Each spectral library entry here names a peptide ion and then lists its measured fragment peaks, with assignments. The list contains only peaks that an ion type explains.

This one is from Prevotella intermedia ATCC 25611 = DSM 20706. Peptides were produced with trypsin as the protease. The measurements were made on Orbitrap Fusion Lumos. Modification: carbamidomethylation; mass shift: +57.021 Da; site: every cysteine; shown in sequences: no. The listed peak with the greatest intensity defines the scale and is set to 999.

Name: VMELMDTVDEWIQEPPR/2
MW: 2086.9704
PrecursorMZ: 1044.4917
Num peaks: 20
175.119 151 y1
203.121 348 a2
231.116 327 b2
261.090 190 int ME
272.171 78 y2
360.159 425 b3
369.224 999 y3
374.175 197 int MEL
473.243 164 b4
498.267 67 y4
626.326 180 y5
739.408 198 y6
925.488 198 y7
1036.523 71 y8-H2O
1054.530 220 y8
1169.556 508 y9
1268.629 270 y10
1369.671 241 y11
1484.701 406 y12
1615.741 348 y13
Confidence: 0.99

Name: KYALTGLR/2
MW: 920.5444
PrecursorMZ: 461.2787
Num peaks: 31
84.080 560 imm. K-NH3
86.096 27 imm. L/I
101.107 66 a1
112.087 11 imm. R-NH3
136.075 77 imm. Y
158.092 20 y1-NH3
175.118 102 y1
207.112 17 int YA-CO
235.107 27 int YA
264.170 27 a2
271.176 13 y2-NH3
274.155 51 b2-H2O
275.138 55 b2-NH3
292.165 54 b2
328.198 22 y3-NH3
345.192 20 b3-H2O
345.224 63 y3
346.176 30 b3-NH3
363.202 25 b3
429.245 42 y4-NH3
446.272 168 y4
452.274 23 prec-H2O(2+)
452.766 114 prec-NH3(2+)
542.329 15 y5-NH3
559.356 214 y5
612.382 16 y6-H2O
613.368 16 y6-NH3
630.393 999 y6
775.443 16 y7-H2O
776.434 21 y7-NH3
793.455 943 y7
Confidence: 0.99